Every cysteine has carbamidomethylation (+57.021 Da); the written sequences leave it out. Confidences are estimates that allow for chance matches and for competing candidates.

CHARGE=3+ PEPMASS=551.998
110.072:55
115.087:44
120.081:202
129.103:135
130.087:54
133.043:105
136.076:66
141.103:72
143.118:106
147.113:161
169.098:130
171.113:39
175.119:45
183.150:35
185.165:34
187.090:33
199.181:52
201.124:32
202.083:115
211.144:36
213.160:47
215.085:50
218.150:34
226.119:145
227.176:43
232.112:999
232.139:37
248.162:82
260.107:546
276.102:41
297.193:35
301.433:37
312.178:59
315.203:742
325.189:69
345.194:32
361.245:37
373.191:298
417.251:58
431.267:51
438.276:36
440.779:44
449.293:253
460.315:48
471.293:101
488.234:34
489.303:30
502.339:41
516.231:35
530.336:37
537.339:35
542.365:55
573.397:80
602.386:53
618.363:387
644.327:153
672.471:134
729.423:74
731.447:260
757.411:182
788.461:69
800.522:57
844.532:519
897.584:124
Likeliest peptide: KLTDEGIPQVIVLTK
Estimated probability: 99%
Modifications: none; Calculated mass: 1652.9713 Da; Intensity explained: 20%; Protein: Interferon-induced protein 44-like (ifi44a1, E7F125); Residues: 199-213; Precursor neutral mass: 1652.972 Da; Order taken from the database: K1-G6
Fragment matches: y8++ (449.293) | b7 (757.411) | y1 (147.113) | b6 (644.327) | y1-H2O (129.103) | y6 (672.471) | y8 (897.584) | y2 (248.162) | y5 (573.397) | y7 (800.522) | y1-NH3 (130.087) | y4 (460.315) | y8-NH3++ (440.779) | y3 (361.245)
Probably mixed in: CVLIFGVPAK (2+), giving y2 (218.150) | b2 (260.107) | y3 (315.203) | b3 (373.191) | y5 (471.293) | y6 (618.363) | y7 (731.447) | y8 (844.532)

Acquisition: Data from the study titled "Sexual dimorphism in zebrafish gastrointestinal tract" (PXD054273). The material is from Danio rerio. Label-free proteomics of the zebrafish gastrointestinal tract to identify proteins underlying sexual dimorphism in digestion, absorption and drug metabolism. The digesting enzyme was trypsin. Recorded with HCD fragmentation (instrument: Q Exactive HF).